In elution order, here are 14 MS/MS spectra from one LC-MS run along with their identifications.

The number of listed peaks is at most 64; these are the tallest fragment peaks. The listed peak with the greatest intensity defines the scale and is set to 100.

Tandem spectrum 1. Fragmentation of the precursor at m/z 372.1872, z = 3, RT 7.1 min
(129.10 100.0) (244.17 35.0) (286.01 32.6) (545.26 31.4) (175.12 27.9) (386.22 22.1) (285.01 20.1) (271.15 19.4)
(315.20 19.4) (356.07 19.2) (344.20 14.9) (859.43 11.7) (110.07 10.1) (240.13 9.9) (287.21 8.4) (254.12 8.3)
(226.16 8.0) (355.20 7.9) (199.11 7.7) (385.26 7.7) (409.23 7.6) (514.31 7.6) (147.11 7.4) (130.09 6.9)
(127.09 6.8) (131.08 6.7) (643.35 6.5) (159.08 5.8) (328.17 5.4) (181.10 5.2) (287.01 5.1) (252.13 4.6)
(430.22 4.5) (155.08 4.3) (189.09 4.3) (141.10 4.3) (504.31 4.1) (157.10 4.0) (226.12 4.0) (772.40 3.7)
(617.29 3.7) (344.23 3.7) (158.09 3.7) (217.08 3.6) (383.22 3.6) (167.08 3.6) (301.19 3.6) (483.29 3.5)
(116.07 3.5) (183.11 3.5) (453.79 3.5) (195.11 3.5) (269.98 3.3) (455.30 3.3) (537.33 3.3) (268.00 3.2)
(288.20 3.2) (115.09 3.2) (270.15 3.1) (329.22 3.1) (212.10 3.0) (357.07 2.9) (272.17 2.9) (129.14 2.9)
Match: TGPSEEKPNR
Posterior probability: 90%
Next best: none
Fragment annotation: 175.12 = y1+, 386.22 = y3+, 514.31 = y4+, 643.35 = y5+, 772.40 = y6+, 859.43 = y7+, 430.22 = y7++, 159.08 = b2+, 158.09 = y1-NH3+, 271.15 = y2-H2O+, 131.08 = a2+

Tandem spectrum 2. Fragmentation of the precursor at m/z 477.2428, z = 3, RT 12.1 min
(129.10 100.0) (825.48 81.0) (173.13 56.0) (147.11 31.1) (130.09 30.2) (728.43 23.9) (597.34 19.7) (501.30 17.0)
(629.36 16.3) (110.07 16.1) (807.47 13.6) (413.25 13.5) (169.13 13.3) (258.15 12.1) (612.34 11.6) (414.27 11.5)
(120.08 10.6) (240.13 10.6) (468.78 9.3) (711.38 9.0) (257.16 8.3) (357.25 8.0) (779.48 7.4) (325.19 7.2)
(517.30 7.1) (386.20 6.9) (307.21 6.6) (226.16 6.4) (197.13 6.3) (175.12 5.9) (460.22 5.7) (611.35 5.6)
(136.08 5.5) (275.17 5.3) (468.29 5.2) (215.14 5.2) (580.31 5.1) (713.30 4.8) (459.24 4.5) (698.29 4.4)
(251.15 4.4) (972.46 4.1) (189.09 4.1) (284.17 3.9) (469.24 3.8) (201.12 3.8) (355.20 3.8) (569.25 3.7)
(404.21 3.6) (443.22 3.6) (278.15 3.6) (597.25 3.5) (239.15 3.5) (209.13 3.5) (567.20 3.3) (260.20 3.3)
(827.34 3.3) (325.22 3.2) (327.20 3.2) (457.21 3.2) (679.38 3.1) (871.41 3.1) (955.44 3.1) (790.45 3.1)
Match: SLKETC(cam)GHLEQK
Posterior probability: 99%
Next best: none
Fragment annotation: 147.11 = y1+, 275.17 = y2+, 404.21 = y3+, 517.30 = y4+, 711.38 = y6+, 871.41 = y7+, 972.46 = y8+, 201.12 = b2+, 457.21 = b8++, 129.10 = y1-H2O+, 130.09 = y1-NH3+, 257.16 = y2-H2O+, 258.15 = y2-NH3+, 386.20 = y3-H2O+, 173.13 = a2+, 110.07 = H immonium
Another precursor seems to contribute: KPVQSGPLK, charge 2, m/z 477.29; its peaks: 226.16 = b2+, 260.20 = y2+, 325.22 = b3+, 357.25 = y3+, 414.27 = y4+, 501.30 = y5+, 597.34 = b6+, 629.36 = y6+, 728.43 = y7+, 807.47 = b8+, 825.48 = y8+

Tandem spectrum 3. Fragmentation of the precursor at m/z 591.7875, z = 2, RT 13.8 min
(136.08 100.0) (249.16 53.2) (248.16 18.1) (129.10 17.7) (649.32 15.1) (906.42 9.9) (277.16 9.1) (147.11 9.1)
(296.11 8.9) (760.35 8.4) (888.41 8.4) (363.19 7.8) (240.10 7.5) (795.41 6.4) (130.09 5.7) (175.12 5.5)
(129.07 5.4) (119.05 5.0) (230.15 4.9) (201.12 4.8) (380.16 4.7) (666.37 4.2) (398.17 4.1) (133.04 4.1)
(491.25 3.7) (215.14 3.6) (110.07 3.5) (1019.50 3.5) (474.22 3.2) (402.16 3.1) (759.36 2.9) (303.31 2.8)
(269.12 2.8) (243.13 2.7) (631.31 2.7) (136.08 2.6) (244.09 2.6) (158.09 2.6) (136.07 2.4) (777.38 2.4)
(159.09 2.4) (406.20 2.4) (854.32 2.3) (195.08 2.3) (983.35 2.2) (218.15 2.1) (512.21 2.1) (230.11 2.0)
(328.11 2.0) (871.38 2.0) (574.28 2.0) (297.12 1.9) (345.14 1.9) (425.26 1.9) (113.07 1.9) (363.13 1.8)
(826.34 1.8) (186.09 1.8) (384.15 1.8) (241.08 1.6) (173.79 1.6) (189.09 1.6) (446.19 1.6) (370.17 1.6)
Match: YLEQGTQDTK
Posterior probability: 99%
Next best: none
Fragment annotation: 147.11 = y1+, 248.16 = y2+, 363.19 = y3+, 491.25 = y4+, 649.32 = y6+, 777.38 = y7+, 906.42 = y8+, 1019.50 = y9+, 277.16 = b2+, 406.20 = b3+, 129.10 = y1-H2O+, 130.09 = y1-NH3+, 230.15 = y2-H2O+, 474.22 = y4-NH3+, 631.31 = y6-H2O+, 759.36 = y7-H2O+, 760.35 = y7-NH3+, 888.41 = y8-H2O+, 249.16 = a2+, 158.09 = internal-QG-CO, 186.09 = internal-QG, 215.14 = internal-LE-CO, 230.11 = internal-TQ, 243.13 = internal-LE, 244.09 = internal-QD, 345.14 = internal-TQD, 402.16 = internal-GTQD, 446.19 = internal-TQDT, 136.08 = Y immonium

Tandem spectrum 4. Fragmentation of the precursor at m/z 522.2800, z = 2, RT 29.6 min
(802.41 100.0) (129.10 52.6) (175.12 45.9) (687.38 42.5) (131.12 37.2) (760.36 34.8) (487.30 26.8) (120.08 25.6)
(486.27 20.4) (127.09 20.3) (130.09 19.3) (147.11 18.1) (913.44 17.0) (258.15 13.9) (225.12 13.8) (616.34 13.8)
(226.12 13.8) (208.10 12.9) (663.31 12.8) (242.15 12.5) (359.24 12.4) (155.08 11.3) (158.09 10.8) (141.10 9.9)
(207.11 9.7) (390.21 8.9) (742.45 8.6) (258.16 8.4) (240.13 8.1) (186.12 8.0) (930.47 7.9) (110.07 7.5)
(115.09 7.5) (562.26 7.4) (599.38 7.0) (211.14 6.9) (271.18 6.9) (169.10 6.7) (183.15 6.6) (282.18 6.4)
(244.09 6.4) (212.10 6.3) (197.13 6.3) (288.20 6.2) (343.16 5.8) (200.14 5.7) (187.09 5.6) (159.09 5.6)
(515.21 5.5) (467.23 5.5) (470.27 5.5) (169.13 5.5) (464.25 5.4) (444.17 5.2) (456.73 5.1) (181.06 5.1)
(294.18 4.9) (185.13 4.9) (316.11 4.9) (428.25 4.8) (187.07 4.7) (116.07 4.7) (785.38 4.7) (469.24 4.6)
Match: LQDAEQALR
Posterior probability: 99%
Next best: none
Fragment annotation: 175.12 = y1+, 288.20 = y2+, 359.24 = y3+, 487.30 = y4+, 616.34 = y5+, 687.38 = y6+, 802.41 = y7+, 930.47 = y8+, 242.15 = b2+, 158.09 = y1-NH3+, 271.18 = y2-NH3+, 470.27 = y4-NH3+, 785.38 = y7-NH3+, 913.44 = y8-NH3+, 456.73 = y8-H2O++, 225.12 = b2-NH3+, 316.11 = internal-DAE, 444.17 = internal-QDAE
Another precursor seems to contribute: VWPTGDQSR, charge 2, m/z 523.26; its peaks: 390.21 = y3+, 562.26 = y5+, 663.31 = y6+, 760.36 = y7+

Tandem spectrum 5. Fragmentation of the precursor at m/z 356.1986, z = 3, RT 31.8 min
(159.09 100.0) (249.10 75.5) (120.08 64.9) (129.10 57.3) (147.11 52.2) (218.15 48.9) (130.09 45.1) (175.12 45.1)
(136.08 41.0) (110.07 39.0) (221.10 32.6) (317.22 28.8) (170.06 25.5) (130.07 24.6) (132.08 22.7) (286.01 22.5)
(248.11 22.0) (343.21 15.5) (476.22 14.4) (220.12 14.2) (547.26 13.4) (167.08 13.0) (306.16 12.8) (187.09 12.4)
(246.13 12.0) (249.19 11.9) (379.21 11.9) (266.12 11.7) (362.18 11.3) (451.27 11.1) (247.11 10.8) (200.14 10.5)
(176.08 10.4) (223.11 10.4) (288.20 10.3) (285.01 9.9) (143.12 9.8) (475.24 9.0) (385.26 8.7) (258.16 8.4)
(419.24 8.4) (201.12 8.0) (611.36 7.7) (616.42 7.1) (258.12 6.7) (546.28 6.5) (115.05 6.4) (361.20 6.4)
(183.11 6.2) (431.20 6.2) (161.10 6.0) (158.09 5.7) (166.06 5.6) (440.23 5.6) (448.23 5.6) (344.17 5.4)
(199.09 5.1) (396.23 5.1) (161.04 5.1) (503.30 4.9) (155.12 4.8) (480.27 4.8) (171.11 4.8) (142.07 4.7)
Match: QHINAWVAK
Posterior probability: 99%
Next best: none
Fragment annotation: 147.11 = y1+, 218.15 = y2+, 317.22 = y3+, 503.30 = y4+, 266.12 = b2+, 379.21 = b3+, 129.10 = y1-H2O+, 130.09 = y1-NH3+, 200.14 = y2-H2O+, 201.12 = y2-NH3+, 248.11 = b2-H2O+, 249.10 = b2-NH3+, 361.20 = b3-H2O+, 362.18 = b3-NH3+, 475.24 = b4-H2O+, 476.22 = b4-NH3+, 546.28 = b5-H2O+, 547.26 = b5-NH3+, 143.12 = internal-VA-CO, 171.11 = internal-VA, 258.12 = internal-AW, 110.07 = H immonium, 159.09 = W immonium

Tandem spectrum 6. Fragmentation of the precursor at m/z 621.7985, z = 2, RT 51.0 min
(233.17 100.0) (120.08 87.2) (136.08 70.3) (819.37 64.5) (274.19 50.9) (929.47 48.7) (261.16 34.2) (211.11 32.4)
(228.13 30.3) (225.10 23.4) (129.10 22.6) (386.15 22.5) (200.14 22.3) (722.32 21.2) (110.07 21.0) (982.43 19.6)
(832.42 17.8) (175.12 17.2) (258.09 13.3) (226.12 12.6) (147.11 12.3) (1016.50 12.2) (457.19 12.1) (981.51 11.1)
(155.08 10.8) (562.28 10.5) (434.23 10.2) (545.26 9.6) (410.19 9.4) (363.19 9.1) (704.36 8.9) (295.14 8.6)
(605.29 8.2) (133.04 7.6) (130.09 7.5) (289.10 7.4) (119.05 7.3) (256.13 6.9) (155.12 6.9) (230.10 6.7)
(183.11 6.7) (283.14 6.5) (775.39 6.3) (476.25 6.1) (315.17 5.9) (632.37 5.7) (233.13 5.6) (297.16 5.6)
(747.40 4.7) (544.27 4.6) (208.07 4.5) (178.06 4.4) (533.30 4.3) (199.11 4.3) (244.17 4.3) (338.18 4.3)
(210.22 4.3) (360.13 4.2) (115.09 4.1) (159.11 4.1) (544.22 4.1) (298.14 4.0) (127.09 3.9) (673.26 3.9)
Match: LFYPC(cam)QASEK
Posterior probability: 99%
Next best: none
Fragment annotation: 147.11 = y1+, 363.19 = y3+, 434.23 = y4+, 562.28 = y5+, 722.32 = y6+, 819.37 = y7+, 410.19 = y7++, 982.43 = y8+, 261.16 = b2+, 129.10 = y1-H2O+, 130.09 = y1-NH3+, 544.27 = y5-H2O+, 545.26 = y5-NH3+, 233.17 = a2+, 230.10 = internal-PC(cam)-CO, 258.09 = internal-PC(cam), 289.10 = internal-C(cam)Q, 360.13 = internal-C(cam)QA, 386.15 = internal-PC(cam)Q, 457.19 = internal-PC(cam)QA, 544.22 = internal-PC(cam)QAS, 673.26 = internal-PC(cam)QASE, 120.08 = F immonium, 133.04 = C(cam) immonium, 136.08 = Y immonium

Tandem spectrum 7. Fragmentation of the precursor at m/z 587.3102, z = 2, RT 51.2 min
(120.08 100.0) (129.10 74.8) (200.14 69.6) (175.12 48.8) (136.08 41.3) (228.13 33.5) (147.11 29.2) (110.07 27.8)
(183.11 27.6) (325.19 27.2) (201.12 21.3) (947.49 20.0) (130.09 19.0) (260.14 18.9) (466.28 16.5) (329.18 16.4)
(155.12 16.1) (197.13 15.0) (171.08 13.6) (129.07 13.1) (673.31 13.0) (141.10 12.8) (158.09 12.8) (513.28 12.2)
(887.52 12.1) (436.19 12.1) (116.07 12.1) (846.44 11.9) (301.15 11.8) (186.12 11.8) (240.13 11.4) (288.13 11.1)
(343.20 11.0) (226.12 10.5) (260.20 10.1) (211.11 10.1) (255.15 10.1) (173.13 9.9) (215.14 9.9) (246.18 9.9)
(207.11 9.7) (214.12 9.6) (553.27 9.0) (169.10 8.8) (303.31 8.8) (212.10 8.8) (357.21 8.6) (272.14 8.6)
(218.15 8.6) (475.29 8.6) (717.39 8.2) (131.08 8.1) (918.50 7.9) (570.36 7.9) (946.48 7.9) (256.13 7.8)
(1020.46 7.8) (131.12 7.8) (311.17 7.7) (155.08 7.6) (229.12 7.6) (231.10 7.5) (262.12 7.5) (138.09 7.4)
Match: NLTEELQQAK
Posterior probability: 90%
Next best: none
Fragment annotation: 147.11 = y1+, 218.15 = y2+, 946.48 = y8+, 228.13 = b2+, 329.18 = b3+, 129.10 = y1-H2O+, 130.09 = y1-NH3+, 201.12 = y2-NH3+, 211.11 = b2-NH3+, 311.17 = b3-H2O+, 200.14 = a2+

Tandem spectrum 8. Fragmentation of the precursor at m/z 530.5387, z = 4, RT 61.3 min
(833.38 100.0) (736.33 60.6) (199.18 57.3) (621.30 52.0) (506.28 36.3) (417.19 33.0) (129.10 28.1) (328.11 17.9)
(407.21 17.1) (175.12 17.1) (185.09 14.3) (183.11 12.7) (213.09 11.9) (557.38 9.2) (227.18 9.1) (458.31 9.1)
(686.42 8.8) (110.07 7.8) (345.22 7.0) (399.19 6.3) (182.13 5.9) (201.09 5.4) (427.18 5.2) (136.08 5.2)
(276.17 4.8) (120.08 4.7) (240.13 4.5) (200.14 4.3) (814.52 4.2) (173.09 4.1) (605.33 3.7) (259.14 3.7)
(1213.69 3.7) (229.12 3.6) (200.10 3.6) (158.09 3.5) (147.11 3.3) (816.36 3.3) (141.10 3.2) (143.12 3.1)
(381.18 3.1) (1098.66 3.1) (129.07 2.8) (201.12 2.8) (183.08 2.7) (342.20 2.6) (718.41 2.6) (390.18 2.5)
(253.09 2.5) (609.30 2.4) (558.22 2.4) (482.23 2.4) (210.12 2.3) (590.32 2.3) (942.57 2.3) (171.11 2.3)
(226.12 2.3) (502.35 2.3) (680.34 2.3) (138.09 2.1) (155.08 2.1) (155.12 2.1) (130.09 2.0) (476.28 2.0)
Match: QVAEAQAAHDGVQKEVLGLR
Posterior probability: 90%
Next best: none
Fragment annotation: 175.12 = y1+, 345.22 = y3+, 458.31 = y4+, 557.38 = y5+, 686.42 = y6+, 814.52 = y7+, 942.57 = y8+, 1098.66 = y10+, 1213.69 = y11+, 158.09 = y1-NH3+, 210.12 = b2-H2O+, 482.23 = b5-NH3+, 609.30 = b6-H2O+, 680.34 = b7-H2O+, 200.14 = a2+, 110.07 = H immonium

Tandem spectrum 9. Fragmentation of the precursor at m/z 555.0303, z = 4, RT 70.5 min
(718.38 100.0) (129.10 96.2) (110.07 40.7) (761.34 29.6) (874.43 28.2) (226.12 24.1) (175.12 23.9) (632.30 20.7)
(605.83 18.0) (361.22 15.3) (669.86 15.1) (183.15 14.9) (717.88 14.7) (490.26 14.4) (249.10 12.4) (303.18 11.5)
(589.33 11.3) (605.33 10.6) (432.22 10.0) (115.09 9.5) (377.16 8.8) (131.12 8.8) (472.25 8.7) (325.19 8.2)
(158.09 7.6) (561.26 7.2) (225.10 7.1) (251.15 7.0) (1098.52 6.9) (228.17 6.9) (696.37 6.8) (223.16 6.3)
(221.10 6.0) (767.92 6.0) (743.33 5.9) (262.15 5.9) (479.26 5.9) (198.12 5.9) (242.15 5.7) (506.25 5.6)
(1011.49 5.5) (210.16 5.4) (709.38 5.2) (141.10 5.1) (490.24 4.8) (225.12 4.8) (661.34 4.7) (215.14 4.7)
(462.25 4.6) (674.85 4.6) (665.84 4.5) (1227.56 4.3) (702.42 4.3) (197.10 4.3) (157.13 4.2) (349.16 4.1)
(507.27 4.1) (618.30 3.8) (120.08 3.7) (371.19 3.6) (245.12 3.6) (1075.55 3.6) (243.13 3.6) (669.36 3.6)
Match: LQQHIQELESHLEAEEGAR
Posterior probability: 99%
Next best: none
Fragment annotation: 175.12 = y1+, 303.18 = y3+, 432.22 = y4+, 561.26 = y5+, 632.30 = y6+, 761.34 = y7+, 874.43 = y8+, 1011.49 = y9+, 506.25 = y9++, 1098.52 = y10+, 1227.56 = y11+, 242.15 = b2+, 507.27 = b4+, 158.09 = y1-NH3+, 743.33 = y7-H2O+, 225.12 = b2-NH3+, 490.24 = b4-NH3+, 371.19 = internal-IQE, 110.07 = H immonium

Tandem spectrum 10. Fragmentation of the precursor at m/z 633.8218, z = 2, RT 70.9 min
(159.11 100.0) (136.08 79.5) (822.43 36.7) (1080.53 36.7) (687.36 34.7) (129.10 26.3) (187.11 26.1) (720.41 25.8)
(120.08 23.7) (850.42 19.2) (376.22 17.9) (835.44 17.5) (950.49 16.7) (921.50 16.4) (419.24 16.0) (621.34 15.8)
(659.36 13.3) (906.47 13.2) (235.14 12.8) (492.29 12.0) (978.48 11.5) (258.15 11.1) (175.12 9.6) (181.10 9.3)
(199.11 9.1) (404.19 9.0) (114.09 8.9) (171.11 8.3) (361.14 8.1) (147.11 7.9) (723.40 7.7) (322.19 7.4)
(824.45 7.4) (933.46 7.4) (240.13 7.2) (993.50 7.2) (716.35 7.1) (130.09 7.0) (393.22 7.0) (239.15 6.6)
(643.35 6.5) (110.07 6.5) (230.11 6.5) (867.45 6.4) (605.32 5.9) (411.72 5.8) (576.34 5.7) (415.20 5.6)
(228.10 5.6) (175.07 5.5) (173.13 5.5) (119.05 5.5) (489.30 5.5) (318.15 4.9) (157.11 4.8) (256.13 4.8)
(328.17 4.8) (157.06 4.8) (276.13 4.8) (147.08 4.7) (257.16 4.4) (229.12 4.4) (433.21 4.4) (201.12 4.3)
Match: SVSSADVEVARF
Posterior probability: 99%
Next best: none
Fragment annotation: 322.19 = y2+, 393.22 = y3+, 492.29 = y4+, 621.34 = y5+, 720.41 = y6+, 835.44 = y7+, 906.47 = y8+, 993.50 = y9+, 1080.53 = y10+, 187.11 = b2+, 256.13 = b3-H2O+, 159.11 = a2+, 361.14 = internal-SSAD, 120.08 = F immonium
Another precursor seems to contribute: YVRPGGGYQPTFSLTQK, charge 3, m/z 633.67; its peaks: 147.11 = y1+, 376.22 = y3+, 419.24 = b3+, 489.30 = y4+, 576.34 = y5+, 687.36 = b7+, 723.40 = y6+, 824.45 = y7+, 850.42 = b8+, 921.50 = y8+, 978.48 = b9+

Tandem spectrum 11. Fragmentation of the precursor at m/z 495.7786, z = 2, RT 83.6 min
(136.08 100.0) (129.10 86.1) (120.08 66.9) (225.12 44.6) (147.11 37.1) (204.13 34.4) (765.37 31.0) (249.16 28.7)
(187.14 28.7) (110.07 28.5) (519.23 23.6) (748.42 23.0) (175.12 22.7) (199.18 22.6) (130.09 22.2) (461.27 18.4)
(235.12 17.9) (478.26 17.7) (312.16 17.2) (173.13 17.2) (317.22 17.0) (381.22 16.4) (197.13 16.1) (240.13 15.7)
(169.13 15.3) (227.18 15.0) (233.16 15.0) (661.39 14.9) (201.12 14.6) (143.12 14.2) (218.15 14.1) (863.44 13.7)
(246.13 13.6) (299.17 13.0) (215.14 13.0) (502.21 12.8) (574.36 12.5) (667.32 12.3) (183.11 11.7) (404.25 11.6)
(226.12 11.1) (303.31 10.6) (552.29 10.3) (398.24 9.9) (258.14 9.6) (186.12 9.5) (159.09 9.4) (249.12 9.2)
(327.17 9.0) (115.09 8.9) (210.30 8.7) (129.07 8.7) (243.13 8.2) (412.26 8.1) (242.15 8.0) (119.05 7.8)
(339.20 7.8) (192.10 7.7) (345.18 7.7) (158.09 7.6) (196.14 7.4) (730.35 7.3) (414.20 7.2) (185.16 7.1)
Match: (ac)-SISSLGSIGK
Posterior probability: 99%
Next best: none
Fragment annotation: 147.11 = y1+, 204.13 = y2+, 317.22 = y3+, 404.25 = y4+, 461.27 = y5+, 574.36 = y6+, 661.39 = y7+, 748.42 = y8+, 243.13 = b2+, 129.10 = y1-H2O+, 130.09 = y1-NH3+, 186.12 = y2-H2O+, 225.12 = b2-H2O+, 312.16 = b3-H2O+, 215.14 = a2+, 240.13 = internal-SLG-H2O, 258.14 = internal-SLG, 345.18 = internal-SSLG

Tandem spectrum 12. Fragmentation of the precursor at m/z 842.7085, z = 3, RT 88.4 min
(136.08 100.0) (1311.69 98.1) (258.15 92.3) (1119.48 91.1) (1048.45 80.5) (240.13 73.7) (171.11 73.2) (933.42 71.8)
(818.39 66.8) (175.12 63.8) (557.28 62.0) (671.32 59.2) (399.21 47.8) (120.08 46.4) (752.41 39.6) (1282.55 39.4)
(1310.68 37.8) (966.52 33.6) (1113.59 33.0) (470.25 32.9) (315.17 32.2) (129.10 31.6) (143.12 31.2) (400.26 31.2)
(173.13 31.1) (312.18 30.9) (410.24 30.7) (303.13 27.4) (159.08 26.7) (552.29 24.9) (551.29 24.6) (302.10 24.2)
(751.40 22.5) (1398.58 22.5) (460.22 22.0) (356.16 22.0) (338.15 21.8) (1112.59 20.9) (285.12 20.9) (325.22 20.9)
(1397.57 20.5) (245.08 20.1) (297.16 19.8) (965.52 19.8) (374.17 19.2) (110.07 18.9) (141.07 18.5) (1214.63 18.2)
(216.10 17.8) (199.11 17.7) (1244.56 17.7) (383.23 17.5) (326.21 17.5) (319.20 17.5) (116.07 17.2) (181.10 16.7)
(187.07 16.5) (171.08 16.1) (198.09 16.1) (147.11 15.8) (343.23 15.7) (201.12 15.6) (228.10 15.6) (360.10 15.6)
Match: IGSLGLGTGEDEDYADDFNSASHR
Posterior probability: 99%
Next best: none
Fragment annotation: 175.12 = y1+, 312.18 = y2+, 399.21 = y3+, 470.25 = y4+, 557.28 = y5+, 671.32 = y6+, 818.39 = y7+, 933.42 = y8+, 1048.45 = y9+, 1119.48 = y10+, 1282.55 = y11+, 1397.57 = y12+, 171.11 = b2+, 258.15 = b3+, 1244.56 = b13+, 240.13 = b3-H2O+, 410.24 = b5-H2O+, 143.12 = a2+, 141.07 = internal-GT-H2O, 159.08 = internal-GT, 173.13 = internal-SL-CO, 187.07 = internal-GE, 198.09 = internal-GTG-H2O, 201.12 = internal-SL, 216.10 = internal-GTG, 245.08 = internal-ED, 302.10 = internal-GED, 315.17 = internal-GSLG, 360.10 = internal-DED, 110.07 = H immonium, 120.08 = F immonium, 136.08 = Y immonium, 1398.58 = y12+ isotope
Another precursor seems to contribute: STGGAPTFNVTVTMTAK, charge 2, m/z 841.93; its peaks: 147.11 = y1+, 303.13 = b4+, 319.20 = y3+, 374.17 = b5+, 551.29 = y5+, 751.40 = y7+

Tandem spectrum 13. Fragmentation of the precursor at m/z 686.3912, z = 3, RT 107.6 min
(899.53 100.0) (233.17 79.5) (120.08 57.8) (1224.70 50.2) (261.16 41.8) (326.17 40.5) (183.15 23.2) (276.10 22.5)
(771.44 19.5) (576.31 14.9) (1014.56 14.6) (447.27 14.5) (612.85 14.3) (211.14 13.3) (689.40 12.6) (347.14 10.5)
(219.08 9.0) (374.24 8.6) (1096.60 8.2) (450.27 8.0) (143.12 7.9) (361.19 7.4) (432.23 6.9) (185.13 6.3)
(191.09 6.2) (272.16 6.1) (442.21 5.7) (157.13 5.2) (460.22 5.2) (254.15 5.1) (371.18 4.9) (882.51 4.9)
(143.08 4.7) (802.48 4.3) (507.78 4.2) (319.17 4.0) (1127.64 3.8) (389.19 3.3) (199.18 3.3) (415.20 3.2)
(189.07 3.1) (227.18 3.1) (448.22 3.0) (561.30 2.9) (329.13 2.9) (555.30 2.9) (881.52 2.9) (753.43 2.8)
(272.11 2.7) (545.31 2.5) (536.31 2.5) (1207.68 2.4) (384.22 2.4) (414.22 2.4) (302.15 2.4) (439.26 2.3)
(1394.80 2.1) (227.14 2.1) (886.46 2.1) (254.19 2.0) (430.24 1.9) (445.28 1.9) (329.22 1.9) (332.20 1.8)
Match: FILASMGIPLDPLIEGSRK
Posterior probability: 99%
Next best: none
Fragment annotation: 447.27 = y4+, 576.31 = y5+, 689.40 = y6+, 802.48 = y7+, 899.53 = y8+, 450.27 = y8++, 1014.56 = y9+, 507.78 = y9++, 1127.64 = y10+, 1224.70 = y11+, 612.85 = y11++, 1394.80 = y13+, 261.16 = b2+, 374.24 = b3+, 445.28 = b4+, 430.24 = y4-NH3+, 881.52 = y8-H2O+, 882.51 = y8-NH3+, 1207.68 = y11-NH3+, 233.17 = a2+, 157.13 = internal-LA-CO, 183.15 = internal-IP-CO, 185.13 = internal-LA, 189.07 = internal-MG, 191.09 = internal-SM-CO, 199.18 = internal-IL-CO, 211.14 = internal-IP, 219.08 = internal-SM, 227.18 = internal-IL, 254.15 = internal-LAS-H2O, 272.16 = internal-LAS, 276.10 = internal-SMG, 302.15 = internal-MGI, 326.17 = internal-PLD, 347.14 = internal-ASMG, 389.19 = internal-SMGI, 439.26 = internal-IPLD, 536.31 = internal-PLDPL, 120.08 = F immonium

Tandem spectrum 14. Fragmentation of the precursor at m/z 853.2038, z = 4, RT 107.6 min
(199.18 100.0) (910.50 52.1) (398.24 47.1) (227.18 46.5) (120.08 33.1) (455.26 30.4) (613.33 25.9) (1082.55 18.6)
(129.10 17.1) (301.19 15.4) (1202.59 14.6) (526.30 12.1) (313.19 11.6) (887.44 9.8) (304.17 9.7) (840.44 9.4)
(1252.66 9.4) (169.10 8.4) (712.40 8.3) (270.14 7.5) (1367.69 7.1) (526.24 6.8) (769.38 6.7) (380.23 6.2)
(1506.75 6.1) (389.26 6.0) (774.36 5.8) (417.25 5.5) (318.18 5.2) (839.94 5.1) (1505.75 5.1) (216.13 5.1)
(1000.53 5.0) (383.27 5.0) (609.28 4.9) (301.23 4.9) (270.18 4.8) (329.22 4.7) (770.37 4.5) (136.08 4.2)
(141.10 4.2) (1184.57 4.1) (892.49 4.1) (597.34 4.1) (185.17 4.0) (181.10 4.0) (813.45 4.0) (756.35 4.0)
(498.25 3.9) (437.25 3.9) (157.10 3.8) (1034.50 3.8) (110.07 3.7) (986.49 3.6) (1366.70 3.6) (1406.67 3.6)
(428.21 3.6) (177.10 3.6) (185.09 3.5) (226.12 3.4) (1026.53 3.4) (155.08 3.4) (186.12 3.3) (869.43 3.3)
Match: LIVGFPAYGHTFILSDPSKNGIGDPTVSAGPPGK
Posterior probability: 90%
Next best: none
Fragment annotation: 301.19 = y3+, 398.24 = y4+, 455.26 = y5+, 526.30 = y6+, 613.33 = y7+, 712.40 = y8+, 813.45 = y9+, 910.50 = y10+, 1082.55 = y12+, 1252.66 = y14+, 1366.70 = y15+, 839.94 = y18++, 227.18 = b2+, 383.27 = b4+, 129.10 = y1-H2O+, 186.12 = y2-H2O+, 380.23 = y4-H2O+, 892.49 = y10-H2O+, 1505.75 = y30-NH3++, 199.18 = a2+, 141.10 = internal-PA-CO, 155.08 = internal-GP, 157.10 = internal-VG, 169.10 = internal-PA, 185.09 = internal-PS, 216.13 = internal-SK, 226.12 = internal-AGP, 270.18 = internal-IVG, 304.17 = internal-VGF, 313.19 = internal-PSK, 417.25 = internal-IVGF, 428.21 = internal-DPSK, 526.24 = internal-PAYGH, 597.34 = internal-PSKNGI, 110.07 = H immonium, 120.08 = F immonium, 136.08 = Y immonium, 840.44 = y18++ isotope

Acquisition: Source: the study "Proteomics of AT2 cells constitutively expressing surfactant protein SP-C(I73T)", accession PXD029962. Sample species: Mus musculus. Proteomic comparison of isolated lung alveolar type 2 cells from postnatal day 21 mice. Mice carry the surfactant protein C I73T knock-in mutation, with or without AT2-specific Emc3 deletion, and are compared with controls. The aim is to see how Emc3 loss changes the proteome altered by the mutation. Sample details: strain: C57BL/6J; material: isolated lung alveolar type 2 cells; genotype: Sftpc I73T knock-in (I73T/CreERT). Digestion enzyme: trypsin. Mass spectrometer: Q Exactive HF. Fragmentation method: HCD.